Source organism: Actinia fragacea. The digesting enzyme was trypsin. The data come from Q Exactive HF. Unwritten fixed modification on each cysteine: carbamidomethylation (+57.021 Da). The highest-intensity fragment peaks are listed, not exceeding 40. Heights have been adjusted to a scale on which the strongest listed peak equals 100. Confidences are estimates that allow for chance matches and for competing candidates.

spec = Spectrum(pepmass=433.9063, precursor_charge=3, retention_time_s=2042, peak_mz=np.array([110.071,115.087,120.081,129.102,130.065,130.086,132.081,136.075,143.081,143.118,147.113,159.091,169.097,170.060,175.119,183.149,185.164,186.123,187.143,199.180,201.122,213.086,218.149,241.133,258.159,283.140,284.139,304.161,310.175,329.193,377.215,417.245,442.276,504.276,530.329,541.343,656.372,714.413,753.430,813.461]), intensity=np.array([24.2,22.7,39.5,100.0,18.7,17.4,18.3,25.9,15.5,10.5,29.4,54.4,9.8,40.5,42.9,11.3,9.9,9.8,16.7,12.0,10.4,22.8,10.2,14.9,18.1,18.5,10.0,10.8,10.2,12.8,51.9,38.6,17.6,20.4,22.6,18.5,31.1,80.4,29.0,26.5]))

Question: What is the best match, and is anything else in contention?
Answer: AASKEPWILER (prob. 99%)

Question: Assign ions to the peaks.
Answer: 159.091 (imm W), 175.119 (y1), 417.245 (y3), 813.461 (y6), 115.087 (a2), 530.329 (y4), 143.081 (b2), 304.161 (y2), 284.139 (b6-17^2)

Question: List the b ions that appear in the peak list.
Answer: b2.

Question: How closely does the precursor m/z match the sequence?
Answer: Computed m/z 433.9067, giving -0.9 ppm error.